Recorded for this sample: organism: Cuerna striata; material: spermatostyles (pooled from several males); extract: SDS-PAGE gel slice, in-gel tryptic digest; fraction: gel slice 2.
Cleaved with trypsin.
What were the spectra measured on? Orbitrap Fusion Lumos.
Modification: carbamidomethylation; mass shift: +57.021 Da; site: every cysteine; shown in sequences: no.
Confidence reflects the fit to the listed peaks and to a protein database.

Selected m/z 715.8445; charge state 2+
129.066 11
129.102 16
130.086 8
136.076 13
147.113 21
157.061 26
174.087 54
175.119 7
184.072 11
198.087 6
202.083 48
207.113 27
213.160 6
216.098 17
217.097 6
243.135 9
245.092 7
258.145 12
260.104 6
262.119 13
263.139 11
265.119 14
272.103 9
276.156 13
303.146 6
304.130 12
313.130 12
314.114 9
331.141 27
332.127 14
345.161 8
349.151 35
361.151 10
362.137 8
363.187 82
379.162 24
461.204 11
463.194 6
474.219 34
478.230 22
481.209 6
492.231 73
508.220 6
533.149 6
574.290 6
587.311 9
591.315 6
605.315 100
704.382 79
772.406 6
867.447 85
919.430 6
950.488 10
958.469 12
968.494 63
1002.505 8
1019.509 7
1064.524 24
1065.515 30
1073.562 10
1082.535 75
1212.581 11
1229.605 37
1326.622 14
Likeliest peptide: NSFNTYVIESEK, 0.99
Calculated monoisotopic mass: 1429.6725 Da; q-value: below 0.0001; Residues the ladder does not order: N1-S2
Annotated peaks: {"y5+": 605.32, "y7+": 867.45, "y3+": 363.19, "y6+": 704.38, "y9+": 1082.54, "y4+": 492.23, "y8+": 968.49, "a2+": 174.09, "b2+": 202.08, "y10+": 1229.61, "b3+": 349.15, "y4-H2O+": 474.22, "y9-NH3+": 1065.52, "b3-H2O+": 331.14, "y9-H2O+": 1064.52, "int(NTY)": 379.16, "int(NTYV)": 478.23, "y1+": 147.11, "int(NT)": 216.10, "y1-H2O+": 129.10, "int(TY)": 265.12, "b3-NH3+": 332.13, "y2+": 276.16, "imm(Y)": 136.08, "int(FN)": 262.12, "y2-H2O+": 258.15, "b2-H2O+": 184.07, "int(YV)": 263.14, "y10-NH3+": 1212.58, "y8-H2O+": 950.49, "int(NTY-H2O)": 361.15, "int(IE)": 243.14, "y1-NH3+": 130.09, "b4+": 463.19, "int(NT-H2O)": 198.09, "int(VI)": 213.16}